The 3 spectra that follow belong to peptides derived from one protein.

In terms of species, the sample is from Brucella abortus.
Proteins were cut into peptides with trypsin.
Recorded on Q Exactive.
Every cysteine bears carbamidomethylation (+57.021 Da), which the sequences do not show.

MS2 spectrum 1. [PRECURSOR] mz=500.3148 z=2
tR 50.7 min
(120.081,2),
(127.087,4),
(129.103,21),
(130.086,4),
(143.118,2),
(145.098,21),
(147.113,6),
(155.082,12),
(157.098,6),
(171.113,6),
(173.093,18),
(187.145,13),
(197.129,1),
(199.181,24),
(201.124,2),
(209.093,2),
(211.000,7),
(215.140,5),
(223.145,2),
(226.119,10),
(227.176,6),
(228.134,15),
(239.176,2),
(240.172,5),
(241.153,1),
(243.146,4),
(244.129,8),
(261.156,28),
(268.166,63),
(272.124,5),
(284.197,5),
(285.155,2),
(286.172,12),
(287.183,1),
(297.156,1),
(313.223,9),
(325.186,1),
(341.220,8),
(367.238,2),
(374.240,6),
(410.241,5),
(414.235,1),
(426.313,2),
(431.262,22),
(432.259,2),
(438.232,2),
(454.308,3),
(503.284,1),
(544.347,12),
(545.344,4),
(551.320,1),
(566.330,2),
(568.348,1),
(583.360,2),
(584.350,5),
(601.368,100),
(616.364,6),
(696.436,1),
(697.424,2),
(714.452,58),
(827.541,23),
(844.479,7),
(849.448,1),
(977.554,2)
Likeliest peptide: ATLIGLGLNK
Posterior probability: 99%
Fragment annotation:
y6 601.368
b3-H2O 268.166
y7 714.452
y2 261.156
internal LI-CO 199.181
y8 827.541
y4 431.262
a2 145.098
y1-H2O 129.103
b2 173.093
internal LN 228.134
internal TL-CO 187.145
b2-H2O 155.082
y5 544.347
y2-NH3 244.129
internal IGLG 341.220
internal IG 171.113
y3 374.240
y1 147.113
internal LI 227.176
internal TL 215.140
internal LIG 284.197
y1-NH3 130.086
y2-H2O 243.146
internal IG-CO 143.118
internal GLN 285.155
y7-NH3 697.424
internal TL-H2O 197.129
y4-NH3 414.235
Probably co-isolated: GVDILADAVK [z=2] - b2 157.098, b3 272.124, y5 503.284, y6 616.364, y8 844.479

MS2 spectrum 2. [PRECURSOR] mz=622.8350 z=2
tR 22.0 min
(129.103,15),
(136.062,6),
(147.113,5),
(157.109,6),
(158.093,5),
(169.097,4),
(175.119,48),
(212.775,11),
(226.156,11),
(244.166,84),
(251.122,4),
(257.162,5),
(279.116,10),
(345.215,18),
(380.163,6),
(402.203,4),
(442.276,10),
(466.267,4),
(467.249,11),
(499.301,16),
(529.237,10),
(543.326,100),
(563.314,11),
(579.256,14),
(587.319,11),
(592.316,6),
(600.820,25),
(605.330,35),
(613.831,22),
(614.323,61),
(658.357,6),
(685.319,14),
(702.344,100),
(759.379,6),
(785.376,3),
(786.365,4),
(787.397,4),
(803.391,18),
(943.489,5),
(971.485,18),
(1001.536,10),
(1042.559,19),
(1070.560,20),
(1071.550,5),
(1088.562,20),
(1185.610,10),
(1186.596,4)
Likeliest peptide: RSTLEDTPAVR
Posterior probability: 99%
Fragment annotation:
b6 702.344
y5 543.326
p-NH3²⁺ 614.323
y1 175.119
p-H2O²⁺ 613.831
b10 1070.560
y10 1088.562
a10 1042.559
b9 971.485
b7 803.391
b6-NH3 685.319
b5 587.319
y9 1001.536
y4 442.276
y1-H2O 157.109
y6 658.357
y2-NH3 257.162
a9 943.489
y1-NH3 158.093
internal PA 169.097
b7-NH3 786.365
y7 787.397
b7²⁺ 402.203
b7-H2O 785.376

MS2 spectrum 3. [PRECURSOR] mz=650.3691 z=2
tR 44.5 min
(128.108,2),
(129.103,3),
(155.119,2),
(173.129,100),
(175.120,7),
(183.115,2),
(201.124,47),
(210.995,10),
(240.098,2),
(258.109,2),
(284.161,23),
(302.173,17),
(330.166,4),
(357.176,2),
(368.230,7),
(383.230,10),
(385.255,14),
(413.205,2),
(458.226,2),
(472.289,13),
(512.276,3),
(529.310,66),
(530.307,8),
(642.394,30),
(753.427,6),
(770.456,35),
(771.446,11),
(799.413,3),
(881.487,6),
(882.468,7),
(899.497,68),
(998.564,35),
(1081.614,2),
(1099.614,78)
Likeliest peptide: TVTVEQIGSPIR
Posterior probability: 99%
Fragment annotation:
a2 173.129
y10 1099.614
y8 899.497
y5 529.310
b2 201.124
y7 770.456
y9 998.564
y6 642.394
b3-H2O 284.161
b3 302.173
y3 385.255
y4 472.289
b4-H2O 383.230
y3-NH3 368.230
y8-NH3 882.468
y1 175.120
y8-H2O 881.487
internal TVE 330.166
b5-H2O 512.276
internal VEQ 357.176
internal EQ 258.109
b2-H2O 183.115
internal TVEQ 458.226
internal EQ-H2O 240.098

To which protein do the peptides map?
Large ribosomal subunit protein uL30 (rpmD, Q57CS6).

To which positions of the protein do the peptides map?
TVTVEQIGSPIR (8-19), ATLIGLGLNK (26-35), RSTLEDTPAVR (39-49).

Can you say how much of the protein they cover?
Coverage: 33 of 65 residues, 51%.